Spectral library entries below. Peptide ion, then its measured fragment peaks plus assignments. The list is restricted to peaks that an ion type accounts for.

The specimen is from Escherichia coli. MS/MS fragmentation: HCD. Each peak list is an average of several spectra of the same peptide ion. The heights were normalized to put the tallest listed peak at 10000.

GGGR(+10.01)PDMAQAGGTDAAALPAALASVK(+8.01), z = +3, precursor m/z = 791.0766
(101.071, 4490) imm(Q)
(137.116, 3291) y1-H2O
(155.126, 2751) y1
(198.087, 2217) GGT-H2O internal
(216.097, 2069) GGT internal
(240.133, 7471) PAA internal
(258.107, 1219) DAA internal
(338.179, 1855) b4
(341.227, 2146) y3
(412.263, 2588) y4
(511.285, 1199) PAALAS internal
(525.346, 1406) y5
(550.259, 4182) b6
(596.384, 2040) y6
(667.422, 1235) y7
(681.300, 2341) b7
(724.344, 1299) a8
(752.335, 3757) b8
(764.473, 10000) y8
(852.401, 2330) a9
(877.557, 1537) y9
(880.395, 4746) b9
(948.592, 1887) y10
(1008.451, 1598) b11
(1019.628, 1111) y11
Conf.: very strong, 99%